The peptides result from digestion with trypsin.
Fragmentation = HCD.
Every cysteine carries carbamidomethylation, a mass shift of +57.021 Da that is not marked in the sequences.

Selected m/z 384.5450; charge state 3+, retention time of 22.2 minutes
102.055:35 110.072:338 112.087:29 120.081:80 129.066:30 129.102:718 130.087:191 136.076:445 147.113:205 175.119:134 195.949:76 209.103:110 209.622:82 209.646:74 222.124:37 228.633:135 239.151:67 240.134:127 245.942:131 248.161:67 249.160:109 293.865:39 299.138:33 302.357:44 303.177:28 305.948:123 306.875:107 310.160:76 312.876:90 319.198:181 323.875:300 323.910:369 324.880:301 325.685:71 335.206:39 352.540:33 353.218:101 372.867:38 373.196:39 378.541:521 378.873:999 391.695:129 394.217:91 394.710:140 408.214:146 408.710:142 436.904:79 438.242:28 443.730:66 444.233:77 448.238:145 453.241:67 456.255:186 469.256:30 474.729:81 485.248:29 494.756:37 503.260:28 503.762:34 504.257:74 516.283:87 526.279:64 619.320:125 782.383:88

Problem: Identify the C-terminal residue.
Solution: Lysine [K].

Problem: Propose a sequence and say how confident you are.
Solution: QKLYYHATK 0.99

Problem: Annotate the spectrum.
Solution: 110.072 is imm H, 120.081 is b2-H2O 2+, 129.102 is y1-H2O, 130.087 is y1-NH3, 136.076 is imm Y, 147.113 is y1, 209.103 is int. HA, 228.633 is y4 2+, 239.151 is b2-H2O, 240.134 is b2-NH3, 248.161 is y2, 310.160 is y5 2+, 319.198 is y3, 353.218 is b3-NH3, 378.541 is prec-H2O 3+, 378.873 is prec-NH3 3+, 391.695 is y6 2+, 408.214 is b6-H2O 2+, 408.710 is b6-NH3 2+, 438.242 is y4-H2O, 443.730 is b7-H2O 2+, 448.238 is y7 2+, 456.255 is y4, 503.260 is b8 2+, 503.762 is b8 2+ M+1, 516.283 is b4-NH3, 619.320 is y5, 782.383 is y6

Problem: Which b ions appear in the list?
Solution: b8.